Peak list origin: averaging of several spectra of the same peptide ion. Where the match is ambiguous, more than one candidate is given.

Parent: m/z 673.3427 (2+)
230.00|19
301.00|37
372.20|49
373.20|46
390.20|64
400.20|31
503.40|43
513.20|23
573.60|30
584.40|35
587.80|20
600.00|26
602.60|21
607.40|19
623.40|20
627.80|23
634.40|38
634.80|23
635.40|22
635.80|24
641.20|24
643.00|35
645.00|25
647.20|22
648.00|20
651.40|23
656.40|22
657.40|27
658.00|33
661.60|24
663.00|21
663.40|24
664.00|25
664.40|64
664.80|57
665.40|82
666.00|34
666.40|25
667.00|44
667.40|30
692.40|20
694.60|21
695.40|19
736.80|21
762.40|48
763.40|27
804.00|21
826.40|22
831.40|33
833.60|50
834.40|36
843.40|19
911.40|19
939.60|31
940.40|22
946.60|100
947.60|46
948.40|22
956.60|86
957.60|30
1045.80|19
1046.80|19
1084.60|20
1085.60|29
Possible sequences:
#1 DNAVLAQMLQDK | 99%
PTMs: none; Formula: C56H96N16O20S; Theoretical neutral mass: 1344.6708 Da; Share of listed intensity explained: 36%; Bonds covered: 7 of 11; Order not shown by the fragments: D1-V4, D11-K12
Matched peaks: 390.20 -> y3, 400.20 -> b4, 503.40 -> y4, 513.20 -> b5, 584.40 -> b6, 634.40 -> y5, 664.40 -> parent-H2O++, 762.40 -> y6, 763.40 -> y6 iso1, 826.40 -> b8-NH3, 833.60 -> y7, 843.40 -> b8, 946.60 -> y8, 947.60 -> y8 iso1, 956.60 -> b9, 957.60 -> b9 iso1, 1084.60 -> b10

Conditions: The origin of the sample is Danio rerio. How were the ions fragmented? By CID. MS2 resolution: low (0.5 m/z tolerance).